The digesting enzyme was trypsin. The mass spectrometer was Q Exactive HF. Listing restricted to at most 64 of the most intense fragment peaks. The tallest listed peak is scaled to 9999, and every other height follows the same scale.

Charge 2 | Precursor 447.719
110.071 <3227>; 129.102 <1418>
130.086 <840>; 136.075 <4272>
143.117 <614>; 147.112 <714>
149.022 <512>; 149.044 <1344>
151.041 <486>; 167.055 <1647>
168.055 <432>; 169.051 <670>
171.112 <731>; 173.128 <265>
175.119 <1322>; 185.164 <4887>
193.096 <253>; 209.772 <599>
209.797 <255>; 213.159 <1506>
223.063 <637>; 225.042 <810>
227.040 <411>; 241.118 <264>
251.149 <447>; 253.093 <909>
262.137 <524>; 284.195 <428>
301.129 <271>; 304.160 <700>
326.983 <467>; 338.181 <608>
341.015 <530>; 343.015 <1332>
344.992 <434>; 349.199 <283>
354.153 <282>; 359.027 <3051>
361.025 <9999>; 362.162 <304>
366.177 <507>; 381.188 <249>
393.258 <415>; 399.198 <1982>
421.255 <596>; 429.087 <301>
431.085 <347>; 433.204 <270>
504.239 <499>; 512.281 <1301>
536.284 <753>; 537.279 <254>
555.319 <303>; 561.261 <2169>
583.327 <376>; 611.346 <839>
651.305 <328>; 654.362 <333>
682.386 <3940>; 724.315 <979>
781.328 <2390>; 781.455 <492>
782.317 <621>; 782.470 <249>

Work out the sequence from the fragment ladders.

The precursor at m/z 447.719 with charge 2+ has a neutral mass of 893.423 Da.

From the C-terminus, the y series, with water plus one proton (19.018) as its origin:
y1 175.119: +156.101 = R
y2 304.160: +129.041 = E
y3 433.204: +129.044 = E
y4 504.239: +71.035 = A
y5 561.261: +57.022 = G
y6 724.315: +163.054 = Y
Gap between the last y ion and the whole peptide (MH+): 170.12 = a gap (could be A + V, or G + L/I, in either order)

What the steps support is [gap 170.12]YGAEER; they leave the rest open.

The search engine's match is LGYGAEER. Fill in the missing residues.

170.12: LG, 170.106 by calculation
The whole peptide comes to 893.424 Da, against 893.423 measured.

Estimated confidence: 0.99
Ion assignments: 136.075 = immonium Y | 561.261 = y5 | 175.119 = y1 | 724.315 = y6 | 171.112 = b2 | 304.160 = y2 | 143.117 = a2 | 504.239 = y4 | 354.153 = y6-NH3^2 | 433.204 = y3
Probable co-eluting peptide: IVAVLHDK, charge 2, m/z 447.77; its peaks: 147.112 = y1 | 213.159 = b2 | 262.137 = y2 | 284.195 = b3 | 399.198 = y3 | 512.281 = y4 | 611.346 = y5 | 682.386 = y6 | 781.455 = y7